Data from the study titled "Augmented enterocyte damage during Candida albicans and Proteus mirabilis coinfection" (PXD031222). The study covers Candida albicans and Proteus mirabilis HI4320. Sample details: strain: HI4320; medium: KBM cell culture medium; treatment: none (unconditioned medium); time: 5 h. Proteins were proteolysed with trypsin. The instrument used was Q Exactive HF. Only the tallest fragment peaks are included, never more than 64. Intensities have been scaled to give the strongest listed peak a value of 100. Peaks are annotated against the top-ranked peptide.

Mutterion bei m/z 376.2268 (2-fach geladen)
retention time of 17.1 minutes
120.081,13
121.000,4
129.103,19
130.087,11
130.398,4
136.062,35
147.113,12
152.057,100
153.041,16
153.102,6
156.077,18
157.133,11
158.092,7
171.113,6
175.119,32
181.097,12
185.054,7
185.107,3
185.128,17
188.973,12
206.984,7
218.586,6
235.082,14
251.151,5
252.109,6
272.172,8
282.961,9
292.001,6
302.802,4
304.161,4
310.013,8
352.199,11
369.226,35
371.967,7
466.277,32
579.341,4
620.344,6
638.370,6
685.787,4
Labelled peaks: 175.119: y1+ +R; 272.172: y2+ +P; 369.226: y3+ +P; 466.277: y4+ +P; 185.128: b2+ +IA; 158.092: y1-NH3+; 352.199: y3-NH3+; 157.133: a2+
Candidate: IATPPPR
Probability: 0.99
Modified residues: none
Monoisotopic mass: 750.4388 Da
Bond coverage: 5 of 6
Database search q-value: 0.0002
Source protein: Na(+)-translocating NADH-quinone reductase subunit F (nqrF, B4EUT9)
Position in protein: 230-236
Species: Proteus mirabilis
Order taken from the database: I1-A2